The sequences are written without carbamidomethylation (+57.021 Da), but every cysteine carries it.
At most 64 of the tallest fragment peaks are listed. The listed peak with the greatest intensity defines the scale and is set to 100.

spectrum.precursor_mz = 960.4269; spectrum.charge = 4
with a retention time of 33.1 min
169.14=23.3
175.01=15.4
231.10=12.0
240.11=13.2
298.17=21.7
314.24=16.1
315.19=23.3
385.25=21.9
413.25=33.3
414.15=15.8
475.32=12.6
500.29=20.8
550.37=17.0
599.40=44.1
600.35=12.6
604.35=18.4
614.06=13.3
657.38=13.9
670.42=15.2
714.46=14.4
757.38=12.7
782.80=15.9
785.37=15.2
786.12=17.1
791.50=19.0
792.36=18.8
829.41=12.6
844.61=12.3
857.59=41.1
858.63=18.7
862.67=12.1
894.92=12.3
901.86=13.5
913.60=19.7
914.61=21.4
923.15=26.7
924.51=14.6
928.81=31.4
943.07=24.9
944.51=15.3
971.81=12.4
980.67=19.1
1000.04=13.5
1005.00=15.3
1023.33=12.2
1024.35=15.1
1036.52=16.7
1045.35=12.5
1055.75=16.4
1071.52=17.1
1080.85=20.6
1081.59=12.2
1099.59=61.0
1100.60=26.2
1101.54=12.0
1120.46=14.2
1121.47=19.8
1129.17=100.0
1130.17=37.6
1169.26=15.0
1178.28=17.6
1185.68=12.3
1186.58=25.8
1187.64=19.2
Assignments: y4 = 475.32; y5 +E = 604.35; y20^2 = 1129.17; b3 +GKQ = 314.24; b4 +A = 385.25; b5 +D = 500.29; b6 +V = 599.40; b7 +A = 670.42; b8 +D = 785.37; b9 +Q = 913.60; y10-H3PO4 = 1099.59; y11-H3PO4 = 1186.58; y17-H3PO4^2 = 923.15; b2-NH3 = 169.14; b6+i = 600.35; y11-H3PO4+i = 1187.64
Peptide: GKQADVADQQTTELPAENGETENQSPAS(ph)EEEKEAK (moderate) or GKQADVADQQTTELPAENGETENQS(ph)PASEEEKEAK (very weak)
Localization is not certain.
Source protein: Non-histone chromosomal protein HMG-14 (Hmgn1, P18608)

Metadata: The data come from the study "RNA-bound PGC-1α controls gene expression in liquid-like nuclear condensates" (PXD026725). The specimen is from Mus musculus. Peptides were produced with trypsin as the protease. Fragment tolerance: 0.5 m/z.